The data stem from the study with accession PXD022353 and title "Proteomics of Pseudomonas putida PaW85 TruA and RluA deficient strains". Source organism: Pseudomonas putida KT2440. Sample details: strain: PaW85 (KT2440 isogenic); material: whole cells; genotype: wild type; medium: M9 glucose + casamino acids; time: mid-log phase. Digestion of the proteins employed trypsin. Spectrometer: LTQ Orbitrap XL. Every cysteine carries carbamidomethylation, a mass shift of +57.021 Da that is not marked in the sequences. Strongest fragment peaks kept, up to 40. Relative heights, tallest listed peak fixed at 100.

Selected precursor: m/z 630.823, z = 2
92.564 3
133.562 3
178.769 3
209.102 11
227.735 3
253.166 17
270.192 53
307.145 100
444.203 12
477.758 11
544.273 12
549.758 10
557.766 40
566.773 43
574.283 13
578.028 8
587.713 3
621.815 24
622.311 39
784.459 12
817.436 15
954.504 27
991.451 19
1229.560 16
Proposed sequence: LRPHNQAHCK (very strong)
Mods: only the fixed ones | Molecular formula: C52H85N21O14S | Theoretical neutral mass: 1259.6306 Da | Share of listed intensity explained: 77% | Backbone bonds with an ion: 5 of 9 | From protein: DNA-binding transcriptional dual regulator (fnrA, Q88F34) | Location: 7-16 | Residues the ladder does not order: P3-A7
Fragment ions:
mz,ion
307.145,y2
270.192,b2
557.766,b9++
622.311,prec-NH3++
954.504,b8
621.815,prec-H2O++
991.451,y8
253.166,b2-NH3
817.436,b7
574.283,y9++
444.203,y3
477.758,b8++
209.102,internal AH